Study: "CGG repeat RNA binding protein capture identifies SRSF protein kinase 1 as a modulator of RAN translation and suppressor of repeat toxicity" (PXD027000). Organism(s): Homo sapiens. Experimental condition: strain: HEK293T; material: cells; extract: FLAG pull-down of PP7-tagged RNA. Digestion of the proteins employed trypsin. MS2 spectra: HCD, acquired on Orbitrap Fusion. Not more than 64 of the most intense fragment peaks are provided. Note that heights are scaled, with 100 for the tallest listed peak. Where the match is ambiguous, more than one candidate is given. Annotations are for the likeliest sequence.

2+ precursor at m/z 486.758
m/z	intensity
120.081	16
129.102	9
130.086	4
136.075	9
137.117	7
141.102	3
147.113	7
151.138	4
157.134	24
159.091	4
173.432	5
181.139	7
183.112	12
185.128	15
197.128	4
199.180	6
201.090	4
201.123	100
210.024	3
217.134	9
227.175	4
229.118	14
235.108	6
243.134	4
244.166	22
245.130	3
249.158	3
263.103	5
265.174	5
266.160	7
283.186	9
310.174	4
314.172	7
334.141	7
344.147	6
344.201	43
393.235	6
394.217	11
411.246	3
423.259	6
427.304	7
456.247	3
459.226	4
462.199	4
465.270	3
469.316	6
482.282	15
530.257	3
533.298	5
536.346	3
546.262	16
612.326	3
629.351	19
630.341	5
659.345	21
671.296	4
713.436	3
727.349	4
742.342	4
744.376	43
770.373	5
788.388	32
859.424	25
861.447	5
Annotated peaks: 181.139 = y1+ +R(+6.02), 344.201 = y2+ +Y, 459.226 = y3+ +D, 546.262 = y4+ +S, 659.345 = y5+ +L, 788.388 = y6+ +E, 859.424 = y7+ +A, 185.128 = b2+ +LA, 314.172 = b3+ +E, 770.373 = y6-H2O+, 157.134 = a2+, 136.075 = Imm-Y
Best candidate: LAELSDYR(+6.02) [0.99]
Mods: a heavy SILAC label on R8
Chemical formula: C36[13C]6H67N11O15
Intensity explained: 31%
Cleavages seen: 7 of 7
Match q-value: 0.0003
Source protein: RNA-binding protein 14 (RBM14, Q96PK6)
Location: 608-615
Order taken from the database: none